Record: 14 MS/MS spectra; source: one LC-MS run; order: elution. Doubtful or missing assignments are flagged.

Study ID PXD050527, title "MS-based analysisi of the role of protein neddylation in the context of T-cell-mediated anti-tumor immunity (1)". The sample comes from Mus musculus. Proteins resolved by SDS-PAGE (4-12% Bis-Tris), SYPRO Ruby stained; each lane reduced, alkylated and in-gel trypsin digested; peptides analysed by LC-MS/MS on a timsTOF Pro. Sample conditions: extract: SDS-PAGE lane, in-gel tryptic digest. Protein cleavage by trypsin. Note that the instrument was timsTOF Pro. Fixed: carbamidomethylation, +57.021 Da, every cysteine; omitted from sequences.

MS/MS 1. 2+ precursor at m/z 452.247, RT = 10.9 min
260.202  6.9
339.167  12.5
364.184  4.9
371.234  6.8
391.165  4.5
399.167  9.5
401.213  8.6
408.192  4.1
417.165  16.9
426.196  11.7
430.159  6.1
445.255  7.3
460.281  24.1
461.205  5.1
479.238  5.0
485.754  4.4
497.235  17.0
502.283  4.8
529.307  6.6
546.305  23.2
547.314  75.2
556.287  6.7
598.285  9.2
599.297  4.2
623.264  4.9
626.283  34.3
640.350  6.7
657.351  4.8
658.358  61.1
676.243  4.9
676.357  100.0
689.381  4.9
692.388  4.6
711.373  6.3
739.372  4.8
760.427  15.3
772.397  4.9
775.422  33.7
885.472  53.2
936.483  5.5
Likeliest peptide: QVESAELK 0.99
Ions assigned:
m/z 260.20: y2
m/z 339.17: b3-H2O
m/z 371.23: y3-H2O
m/z 417.17: internal ESAE
m/z 460.28: y4
m/z 497.24: b5-H2O
m/z 529.31: y5-H2O
m/z 547.31: y5
m/z 626.28: b6-H2O
m/z 676.36: y6
m/z 739.37: b7-H2O
m/z 775.42: y7

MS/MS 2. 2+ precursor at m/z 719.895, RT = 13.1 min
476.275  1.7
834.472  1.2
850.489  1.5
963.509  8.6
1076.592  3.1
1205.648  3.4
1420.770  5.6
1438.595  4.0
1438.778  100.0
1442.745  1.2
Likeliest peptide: RQHVEAIELESK 0.90
Ions assigned:
m/z 476.28: y4
m/z 834.47: b7
m/z 963.51: b8
m/z 1076.59: b9
m/z 1205.65: b10
m/z 1438.78: p

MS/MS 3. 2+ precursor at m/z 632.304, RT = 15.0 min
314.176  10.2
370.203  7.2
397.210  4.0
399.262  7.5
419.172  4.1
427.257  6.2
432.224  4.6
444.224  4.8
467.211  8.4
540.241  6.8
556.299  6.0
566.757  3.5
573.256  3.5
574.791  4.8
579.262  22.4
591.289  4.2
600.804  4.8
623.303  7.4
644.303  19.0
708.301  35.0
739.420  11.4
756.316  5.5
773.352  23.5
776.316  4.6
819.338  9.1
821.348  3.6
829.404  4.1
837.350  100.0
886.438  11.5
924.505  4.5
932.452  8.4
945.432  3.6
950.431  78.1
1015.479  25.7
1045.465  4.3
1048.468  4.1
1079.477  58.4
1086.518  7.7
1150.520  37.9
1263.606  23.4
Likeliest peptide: IAELEEM(ox)QER 0.99
Ions assigned:
m/z 314.18: b3
m/z 399.26: a4
m/z 419.17: y6²⁺
m/z 427.26: b4
m/z 432.22: y3
m/z 467.21: y7-NH3²⁺
m/z 540.24: y8²⁺
m/z 556.30: b5
m/z 566.76: y9-H2O²⁺
m/z 579.26: y4
m/z 623.30: p-H2O²⁺
m/z 644.30: y5-CH4SO
m/z 708.30: y5
m/z 773.35: y6-CH4SO
m/z 819.34: y6-H2O
m/z 837.35: y6
m/z 886.44: y7-CH4SO
m/z 950.43: y7
m/z 1015.48: y8-CH4SO
m/z 1079.48: y8
m/z 1086.52: y9-CH4SO
m/z 1150.52: y9
m/z 1263.61: p

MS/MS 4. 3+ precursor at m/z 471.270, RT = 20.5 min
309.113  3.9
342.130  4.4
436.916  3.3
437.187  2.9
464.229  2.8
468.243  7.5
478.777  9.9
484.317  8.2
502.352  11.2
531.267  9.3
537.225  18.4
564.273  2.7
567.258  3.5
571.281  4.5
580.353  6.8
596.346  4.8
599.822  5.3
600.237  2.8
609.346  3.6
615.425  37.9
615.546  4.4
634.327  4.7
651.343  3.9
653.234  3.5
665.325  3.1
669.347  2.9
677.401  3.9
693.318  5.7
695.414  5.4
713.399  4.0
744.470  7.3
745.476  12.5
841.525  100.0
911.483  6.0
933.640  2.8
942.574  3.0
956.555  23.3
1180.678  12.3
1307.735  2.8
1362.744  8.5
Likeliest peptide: (ac)-NWLDPAKEIKR 0.55; or another sequence or form 0.45
Ions assigned:
m/z 478.78: y8²⁺
m/z 744.47: y6
m/z 841.53: y7
m/z 956.56: y8

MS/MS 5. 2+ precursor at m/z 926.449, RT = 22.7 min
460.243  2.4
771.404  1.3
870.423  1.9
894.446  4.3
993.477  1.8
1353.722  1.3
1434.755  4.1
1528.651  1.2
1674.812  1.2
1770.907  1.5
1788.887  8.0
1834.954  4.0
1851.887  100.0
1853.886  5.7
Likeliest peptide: LPLM(ox)ECVQM(ox)TQDVQK 0.60; or another sequence or form 0.40
Ions assigned:
m/z 993.48: y8
m/z 1528.65: y12

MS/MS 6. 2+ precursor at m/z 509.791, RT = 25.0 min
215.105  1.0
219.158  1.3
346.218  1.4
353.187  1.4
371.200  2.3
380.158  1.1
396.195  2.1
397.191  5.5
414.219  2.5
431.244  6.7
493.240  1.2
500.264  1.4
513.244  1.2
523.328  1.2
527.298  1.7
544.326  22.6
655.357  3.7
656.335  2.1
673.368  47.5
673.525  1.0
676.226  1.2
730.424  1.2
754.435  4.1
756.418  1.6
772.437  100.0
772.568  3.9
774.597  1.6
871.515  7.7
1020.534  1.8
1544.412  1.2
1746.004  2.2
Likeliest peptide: FVVELQQR 0.99
Ions assigned:
m/z 346.22: b3
m/z 353.19: internal ELQ-H2O
m/z 371.20: internal ELQ
m/z 414.22: y3-NH3
m/z 431.24: y3
m/z 527.30: y4-NH3
m/z 544.33: y4
m/z 655.36: y5-H2O
m/z 656.34: y5-NH3
m/z 673.37: y5
m/z 754.44: y6-H2O
m/z 772.44: y6
m/z 871.52: y7

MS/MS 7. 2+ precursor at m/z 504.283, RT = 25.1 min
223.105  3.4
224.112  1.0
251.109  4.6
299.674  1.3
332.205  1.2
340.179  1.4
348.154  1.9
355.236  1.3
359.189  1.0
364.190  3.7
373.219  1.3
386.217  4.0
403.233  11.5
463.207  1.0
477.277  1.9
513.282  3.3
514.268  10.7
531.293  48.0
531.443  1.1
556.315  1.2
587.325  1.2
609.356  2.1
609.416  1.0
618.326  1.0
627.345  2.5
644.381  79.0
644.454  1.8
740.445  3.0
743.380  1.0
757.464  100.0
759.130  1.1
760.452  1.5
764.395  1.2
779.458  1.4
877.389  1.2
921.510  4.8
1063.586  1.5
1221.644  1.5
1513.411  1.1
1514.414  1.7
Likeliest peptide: SYLIQVER 0.99
Ions assigned:
m/z 355.24: internal LIQ
m/z 364.19: b3
m/z 403.23: y3
m/z 477.28: b4
m/z 513.28: y4-H2O
m/z 514.27: y4-NH3
m/z 531.29: y4
m/z 587.33: b5-H2O
m/z 644.38: y5
m/z 757.46: y6

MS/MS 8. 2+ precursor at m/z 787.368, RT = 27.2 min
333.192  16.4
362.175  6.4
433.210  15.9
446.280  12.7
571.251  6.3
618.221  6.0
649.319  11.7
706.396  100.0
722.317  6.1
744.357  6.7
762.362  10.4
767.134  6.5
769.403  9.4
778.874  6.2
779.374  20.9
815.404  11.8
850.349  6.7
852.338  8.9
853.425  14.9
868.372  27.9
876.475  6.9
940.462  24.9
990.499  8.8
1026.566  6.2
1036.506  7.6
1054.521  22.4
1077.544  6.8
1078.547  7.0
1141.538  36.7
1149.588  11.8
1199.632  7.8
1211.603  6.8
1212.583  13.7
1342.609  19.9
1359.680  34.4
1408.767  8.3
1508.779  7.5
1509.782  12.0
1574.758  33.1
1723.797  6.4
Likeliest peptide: DVFASNSM(ox)PYIGTR 0.90
Ions assigned:
m/z 333.19: y3
m/z 362.18: b3
m/z 433.21: b4
m/z 446.28: y4
m/z 706.40: y6
m/z 778.87: p-NH3²⁺
m/z 850.35: b8-H2O
m/z 853.43: y7
m/z 868.37: b8
m/z 940.46: y8
m/z 1036.51: y9-H2O
m/z 1054.52: y9
m/z 1077.54: y10-CH4SO
m/z 1078.55: y10-CH4SO M+1
m/z 1141.54: y10
m/z 1212.58: y11
m/z 1342.61: y12-NH3

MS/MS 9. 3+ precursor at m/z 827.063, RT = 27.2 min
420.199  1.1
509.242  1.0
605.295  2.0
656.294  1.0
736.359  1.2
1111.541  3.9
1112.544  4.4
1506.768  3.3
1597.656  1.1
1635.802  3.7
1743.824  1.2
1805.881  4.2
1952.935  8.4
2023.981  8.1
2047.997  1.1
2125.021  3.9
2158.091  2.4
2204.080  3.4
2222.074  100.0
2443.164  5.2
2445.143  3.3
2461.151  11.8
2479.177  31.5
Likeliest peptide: EQPTAM(ox)GLESEDTDKLLGDASQK 0.90
Ions assigned:
m/z 509.24: b5-H2O
m/z 605.30: y6
m/z 1111.54: y21²⁺
m/z 1635.80: y15
m/z 1952.94: y18
m/z 2023.98: y19
m/z 2125.02: y20
m/z 2204.08: y21-H2O
m/z 2222.07: y21
m/z 2479.18: p

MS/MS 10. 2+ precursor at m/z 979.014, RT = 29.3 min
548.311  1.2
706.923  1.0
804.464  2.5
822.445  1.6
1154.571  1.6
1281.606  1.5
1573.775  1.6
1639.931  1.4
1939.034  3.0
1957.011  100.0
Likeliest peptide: LSALYKQESDYEILER 0.90
Ions assigned:
m/z 548.31: b5
m/z 804.46: b7
m/z 822.45: y6
m/z 1281.61: y10

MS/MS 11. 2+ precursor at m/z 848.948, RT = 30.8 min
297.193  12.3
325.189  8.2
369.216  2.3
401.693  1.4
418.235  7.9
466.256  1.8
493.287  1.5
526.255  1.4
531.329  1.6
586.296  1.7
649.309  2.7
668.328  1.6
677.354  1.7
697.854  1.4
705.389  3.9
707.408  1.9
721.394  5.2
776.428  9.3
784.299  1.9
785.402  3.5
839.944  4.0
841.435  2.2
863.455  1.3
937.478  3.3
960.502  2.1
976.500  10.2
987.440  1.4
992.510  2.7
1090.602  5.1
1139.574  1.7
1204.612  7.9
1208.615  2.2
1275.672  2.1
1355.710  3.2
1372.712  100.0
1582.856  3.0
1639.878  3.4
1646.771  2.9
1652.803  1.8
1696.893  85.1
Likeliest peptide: GGPIPADLEAASSLPSSK 0.90
Ions assigned:
m/z 297.19: a4
m/z 325.19: b4
m/z 418.24: y4
m/z 493.29: b6
m/z 526.26: internal PADLE
m/z 531.33: y5
m/z 705.39: y7
m/z 721.39: b8
m/z 776.43: y8
m/z 839.94: p-H2O²⁺
m/z 976.50: y10
m/z 992.51: b11
m/z 1204.61: y12
m/z 1275.67: y13
m/z 1355.71: y14-NH3
m/z 1372.71: y14
m/z 1582.86: y16
m/z 1639.88: y17
m/z 1696.89: p

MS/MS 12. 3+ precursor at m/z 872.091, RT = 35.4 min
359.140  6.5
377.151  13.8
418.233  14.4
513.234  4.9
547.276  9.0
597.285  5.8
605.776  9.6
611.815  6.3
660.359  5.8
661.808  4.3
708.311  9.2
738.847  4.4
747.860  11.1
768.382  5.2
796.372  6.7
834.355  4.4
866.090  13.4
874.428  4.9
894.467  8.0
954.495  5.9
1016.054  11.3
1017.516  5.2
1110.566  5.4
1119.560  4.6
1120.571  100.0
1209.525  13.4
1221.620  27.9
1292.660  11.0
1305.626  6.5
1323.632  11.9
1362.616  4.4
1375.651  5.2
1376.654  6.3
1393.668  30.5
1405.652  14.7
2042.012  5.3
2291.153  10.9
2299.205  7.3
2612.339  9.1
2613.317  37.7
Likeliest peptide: GTM(ox)APSFSSAAGQLATPESFIEPSSK 0.90
Ions assigned:
m/z 359.14: b4-H2O
m/z 377.15: b4
m/z 418.23: y4
m/z 547.28: y5
m/z 660.36: y6
m/z 708.31: b7
m/z 866.09: p-H2O³⁺
m/z 894.47: y8
m/z 1110.57: y22-H2O²⁺
m/z 1119.56: y22²⁺
m/z 1120.57: y10
m/z 1209.53: b13
m/z 1221.62: y11
m/z 1292.66: y12
m/z 1375.65: b15-H2O
m/z 1376.65: b15-NH3
m/z 1393.67: b15
m/z 2291.15: y23-H2O

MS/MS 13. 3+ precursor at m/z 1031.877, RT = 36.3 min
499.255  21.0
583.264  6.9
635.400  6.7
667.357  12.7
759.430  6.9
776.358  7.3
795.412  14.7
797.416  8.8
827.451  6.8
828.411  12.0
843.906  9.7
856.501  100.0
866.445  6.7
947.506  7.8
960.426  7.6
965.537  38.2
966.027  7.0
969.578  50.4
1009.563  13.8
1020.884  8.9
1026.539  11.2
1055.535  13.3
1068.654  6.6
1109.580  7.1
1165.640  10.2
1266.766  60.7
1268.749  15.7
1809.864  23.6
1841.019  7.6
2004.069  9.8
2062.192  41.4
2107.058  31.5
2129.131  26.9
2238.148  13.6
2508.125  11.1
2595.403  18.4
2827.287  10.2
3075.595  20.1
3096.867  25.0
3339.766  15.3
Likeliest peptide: EQGALPAQAVSLSGSQESSPTVLPTQELLR 0.90
Ions assigned:
m/z 499.26: b5
m/z 667.36: b7
m/z 759.43: y6
m/z 795.41: b8
m/z 856.50: y7
m/z 866.45: b9
m/z 947.51: b10-H2O
m/z 969.58: y8
m/z 1068.65: y9
m/z 1165.64: b12
m/z 1266.77: y11
m/z 1809.86: b19-H2O
m/z 2107.06: b22-H2O
m/z 2129.13: y20
m/z 2238.15: b23
m/z 2595.40: y25

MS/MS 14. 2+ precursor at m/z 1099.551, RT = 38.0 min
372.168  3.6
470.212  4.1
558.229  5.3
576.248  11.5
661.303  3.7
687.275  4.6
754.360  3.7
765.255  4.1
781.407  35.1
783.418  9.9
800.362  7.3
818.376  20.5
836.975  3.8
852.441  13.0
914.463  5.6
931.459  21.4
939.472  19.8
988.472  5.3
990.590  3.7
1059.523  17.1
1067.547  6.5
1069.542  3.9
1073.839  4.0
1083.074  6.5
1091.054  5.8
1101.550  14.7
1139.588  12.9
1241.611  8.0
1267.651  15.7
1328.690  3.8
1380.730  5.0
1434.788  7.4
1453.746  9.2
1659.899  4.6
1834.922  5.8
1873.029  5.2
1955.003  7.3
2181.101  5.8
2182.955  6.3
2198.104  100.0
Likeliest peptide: ELM(ox)GEEILGASLSAPLTCYK 0.90
Ions assigned:
m/z 372.17: b3-H2O
m/z 470.21: y3
m/z 558.23: b5-H2O
m/z 576.25: b5
m/z 687.28: b6-H2O
m/z 781.41: y6
m/z 800.36: b7-H2O
m/z 818.38: b7
m/z 852.44: y7
m/z 931.46: b8
m/z 939.47: y8
m/z 988.47: b9
m/z 1059.52: b10
m/z 1067.55: p-CH4SO²⁺
m/z 1091.05: p-NH3²⁺
m/z 1139.59: y10
m/z 1241.61: b12-H2O
m/z 1267.65: y12
m/z 1380.73: y13
m/z 2198.10: p